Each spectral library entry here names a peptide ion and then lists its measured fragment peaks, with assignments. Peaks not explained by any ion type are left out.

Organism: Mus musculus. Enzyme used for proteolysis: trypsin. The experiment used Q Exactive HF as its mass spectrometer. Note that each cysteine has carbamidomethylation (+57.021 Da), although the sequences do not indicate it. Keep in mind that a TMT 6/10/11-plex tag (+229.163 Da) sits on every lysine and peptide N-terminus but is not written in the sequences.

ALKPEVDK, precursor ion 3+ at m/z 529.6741
230.17;100 tag ion
273.21;10 a1
301.21;22 b1
376.28;40 y1
386.28;9 b3++
386.30;7 a2
414.29;16 b2
491.30;7 y2
499.33;7 b5++
587.37;4 y6++
590.37;8 y3
606.37;5 b7++
816.47;32 y5
Conf.: 0.99

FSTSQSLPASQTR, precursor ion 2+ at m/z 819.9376
141.10;6 PA-CO internal
158.09;11 y1-NH3
169.10;9 PA internal
175.12;20 y1
216.10;10 SQ internal
230.17;100 tag ion
256.13;8 PAS internal
349.24;21 a1
377.24;32 b1
384.19;12 PASQ internal
436.28;8 a2
464.27;10 b2
565.32;7 b3
642.32;19 y6-NH3
652.35;7 b4
659.35;22 y6
772.43;6 y7
780.41;16 b5
839.45;8 a6
849.43;9 b6-H2O
859.46;9 y8
867.44;34 b6
952.53;8 a7
962.51;9 b7-H2O
980.52;13 b7
1175.60;7 y11
1262.63;15 y12
Conf.: 0.99